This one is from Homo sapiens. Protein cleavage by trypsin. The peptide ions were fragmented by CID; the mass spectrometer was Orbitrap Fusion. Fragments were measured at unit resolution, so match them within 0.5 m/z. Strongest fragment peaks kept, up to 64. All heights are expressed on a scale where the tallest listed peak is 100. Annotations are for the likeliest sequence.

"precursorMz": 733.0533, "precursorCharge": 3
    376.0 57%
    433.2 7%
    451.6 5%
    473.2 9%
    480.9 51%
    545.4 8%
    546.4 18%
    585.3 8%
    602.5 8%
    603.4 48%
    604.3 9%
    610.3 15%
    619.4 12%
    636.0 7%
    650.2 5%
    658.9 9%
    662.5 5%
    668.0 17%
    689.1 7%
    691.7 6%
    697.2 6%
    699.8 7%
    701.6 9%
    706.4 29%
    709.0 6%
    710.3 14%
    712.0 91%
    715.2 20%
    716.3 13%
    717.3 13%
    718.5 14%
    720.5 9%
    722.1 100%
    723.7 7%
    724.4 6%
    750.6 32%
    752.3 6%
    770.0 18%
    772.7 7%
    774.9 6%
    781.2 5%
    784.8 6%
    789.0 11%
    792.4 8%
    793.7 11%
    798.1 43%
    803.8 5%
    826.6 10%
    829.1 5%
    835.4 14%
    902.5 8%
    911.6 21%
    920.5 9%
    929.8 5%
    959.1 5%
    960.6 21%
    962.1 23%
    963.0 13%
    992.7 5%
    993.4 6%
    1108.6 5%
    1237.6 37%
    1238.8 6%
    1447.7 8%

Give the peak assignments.
376.0: y4++ or y1; 480.9: y6++; 603.4: y3; 798.1: b12++; 1237.6: b9; 750.6: y4; 706.4: b4; 960.6: y6; 911.6: b14++; 546.4: y2; 668.0: b10++; 610.3: b9-H2O++; 835.4: b5; 619.4: b9++; 789.0: b12-H2O++; 826.6: b13++; 658.9: b10-H2O++; 604.3: y3 13C; 585.3: y3-H2O or y13+++; 902.5: b14-H2O++; 1447.7: b11; 545.4: y7++; 993.4: b7; 724.4: b11++; 1238.8: b9 13C; 1108.6: b8

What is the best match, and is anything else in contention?
[TMT6plex]-DVDFEGTDEPIFGK[Acetyl]K[TMT6plex]
Conf.: near certain, 99%
Also possible: none found